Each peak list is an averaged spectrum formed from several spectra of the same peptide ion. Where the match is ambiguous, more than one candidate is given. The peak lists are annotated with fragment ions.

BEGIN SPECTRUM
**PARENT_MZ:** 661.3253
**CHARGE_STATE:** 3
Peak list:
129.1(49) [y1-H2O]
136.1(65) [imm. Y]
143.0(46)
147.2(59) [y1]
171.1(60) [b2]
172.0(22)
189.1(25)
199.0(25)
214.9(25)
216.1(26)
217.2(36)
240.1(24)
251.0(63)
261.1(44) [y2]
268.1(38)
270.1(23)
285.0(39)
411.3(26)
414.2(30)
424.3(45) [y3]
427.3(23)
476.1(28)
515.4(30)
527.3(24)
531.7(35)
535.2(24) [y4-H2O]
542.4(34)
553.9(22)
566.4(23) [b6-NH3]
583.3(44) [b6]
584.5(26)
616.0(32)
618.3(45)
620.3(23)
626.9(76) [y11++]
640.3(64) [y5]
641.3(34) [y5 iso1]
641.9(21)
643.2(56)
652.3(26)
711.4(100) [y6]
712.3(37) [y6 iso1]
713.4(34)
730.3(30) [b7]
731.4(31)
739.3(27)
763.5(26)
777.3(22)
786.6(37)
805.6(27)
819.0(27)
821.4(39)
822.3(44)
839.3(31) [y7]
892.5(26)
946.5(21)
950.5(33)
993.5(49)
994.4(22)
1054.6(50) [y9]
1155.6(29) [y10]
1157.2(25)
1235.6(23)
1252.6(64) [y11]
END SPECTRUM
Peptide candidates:
- VANGIQFPTSQQASEYNK	99%
Modifications: none
Formula: C86H132N24O30
Matched intensity: 40%
Backbone bonds with an ion: 11 of 17
Protein: Uncharacterized protein YiaF (yiaF, P0ADK0)

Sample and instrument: Taxon: Escherichia coli. Ion dissociation was performed by HCD. Fragment tolerance: 0.5 m/z.